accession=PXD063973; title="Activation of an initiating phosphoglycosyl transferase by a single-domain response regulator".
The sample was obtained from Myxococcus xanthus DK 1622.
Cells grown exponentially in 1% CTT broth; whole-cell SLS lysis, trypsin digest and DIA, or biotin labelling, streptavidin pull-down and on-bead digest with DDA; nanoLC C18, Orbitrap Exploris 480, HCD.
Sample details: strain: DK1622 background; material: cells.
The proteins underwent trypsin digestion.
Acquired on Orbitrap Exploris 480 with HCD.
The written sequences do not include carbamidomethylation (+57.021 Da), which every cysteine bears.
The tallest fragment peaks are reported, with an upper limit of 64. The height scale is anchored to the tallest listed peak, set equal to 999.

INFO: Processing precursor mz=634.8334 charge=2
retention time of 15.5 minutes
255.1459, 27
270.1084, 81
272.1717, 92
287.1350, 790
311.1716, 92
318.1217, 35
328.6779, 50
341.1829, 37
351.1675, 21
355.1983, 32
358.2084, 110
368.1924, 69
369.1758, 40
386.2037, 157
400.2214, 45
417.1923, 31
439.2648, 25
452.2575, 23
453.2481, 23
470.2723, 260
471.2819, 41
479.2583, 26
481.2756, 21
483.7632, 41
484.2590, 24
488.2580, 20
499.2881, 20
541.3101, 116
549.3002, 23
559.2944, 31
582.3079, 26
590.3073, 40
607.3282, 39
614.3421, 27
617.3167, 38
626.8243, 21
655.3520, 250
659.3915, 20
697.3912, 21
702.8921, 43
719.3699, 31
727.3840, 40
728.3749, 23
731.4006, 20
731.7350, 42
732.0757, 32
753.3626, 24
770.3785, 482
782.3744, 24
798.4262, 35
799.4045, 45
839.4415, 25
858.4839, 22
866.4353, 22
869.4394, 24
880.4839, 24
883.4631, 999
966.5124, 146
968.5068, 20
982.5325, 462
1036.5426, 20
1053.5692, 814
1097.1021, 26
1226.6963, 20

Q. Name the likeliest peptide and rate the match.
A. SQAVLDNAPTPR
Chance of being right: 99%
Competing matches: -

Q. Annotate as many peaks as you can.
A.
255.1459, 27 [y(2)-NH3]
270.1084, 81 [b(3)-NH3]
272.1717, 92 [y(2)]
287.1350, 790 [b(3)]
311.1716, 92 [unassigned]
318.1217, 35 [unassigned]
328.6779, 50 [unassigned]
341.1829, 37 [unassigned]
351.1675, 21 [unassigned]
355.1983, 32 [unassigned]
358.2084, 110 [a(4)]
368.1924, 69 [b(4)-H2O]
369.1758, 40 [b(4)-NH3]
386.2037, 157 [b(4)]
400.2214, 45 [unassigned]
417.1923, 31 [unassigned]
439.2648, 25 [unassigned]
452.2575, 23 [y(4)-H2O]
453.2481, 23 [y(4)-NH3]
470.2723, 260 [y(4)]
471.2819, 41 [unassigned]
479.2583, 26 [unassigned]
481.2756, 21 [b(5)-H2O]
483.7632, 41 [unassigned]
484.2590, 24 [unassigned]
488.2580, 20 [unassigned]
499.2881, 20 [b(5)]
541.3101, 116 [y(5)]
549.3002, 23 [unassigned]
559.2944, 31 [unassigned]
582.3079, 26 [y(11)-H2O^2]
590.3073, 40 [unassigned]
607.3282, 39 [unassigned]
614.3421, 27 [unassigned]
617.3167, 38 [unassigned]
626.8243, 21 [unassigned]
655.3520, 250 [y(6)]
659.3915, 20 [unassigned]
697.3912, 21 [unassigned]
702.8921, 43 [unassigned]
719.3699, 31 [unassigned]
727.3840, 40 [unassigned]
728.3749, 23 [unassigned]
731.4006, 20 [unassigned]
731.7350, 42 [unassigned]
732.0757, 32 [unassigned]
753.3626, 24 [unassigned]
770.3785, 482 [y(7)]
782.3744, 24 [b(8)-NH3]
798.4262, 35 [unassigned]
799.4045, 45 [unassigned]
839.4415, 25 [unassigned]
858.4839, 22 [unassigned]
866.4353, 22 [y(8)-NH3]
869.4394, 24 [unassigned]
880.4839, 24 [unassigned]
883.4631, 999 [y(8)]
966.5124, 146 [unassigned]
968.5068, 20 [unassigned]
982.5325, 462 [y(9)]
1036.5426, 20 [y(10)-NH3]
1053.5692, 814 [y(10)]
1097.1021, 26 [unassigned]
1226.6963, 20 [unassigned]
Further peaks fit a co-eluting peptide: AAPAAPAAQPKPPAPAPEKPAAAKPAAAPAQAGGR/5 at m/z 633.95, with b(4) 311.17, b(6) 479.26, y(5) 488.26, y(6) 559.29, y(8) 727.38, y(9) 798.43, y(11) 966.51